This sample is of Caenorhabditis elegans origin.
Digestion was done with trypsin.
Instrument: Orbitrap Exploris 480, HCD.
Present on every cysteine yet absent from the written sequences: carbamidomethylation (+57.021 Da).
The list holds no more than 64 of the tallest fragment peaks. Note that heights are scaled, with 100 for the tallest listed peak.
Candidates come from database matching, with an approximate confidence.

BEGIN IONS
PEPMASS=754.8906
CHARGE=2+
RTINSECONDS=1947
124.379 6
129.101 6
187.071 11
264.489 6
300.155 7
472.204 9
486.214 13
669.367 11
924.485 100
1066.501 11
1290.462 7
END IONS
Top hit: GEIDAVPSAPVNPSR
Confidence in the match: high
Mods: none; Elemental formula: C64H105N19O23; Bond coverage: 5 of 14; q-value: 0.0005; Protein: GYF domain-containing protein gyf-1 (gyf-1, Q09237); Position in protein: 1091-1105; Neutral mass: 1507.767 Da
Explained peaks: b2 187.071 | b3 300.155 | b5 486.214 | y6 669.367 | y9 924.485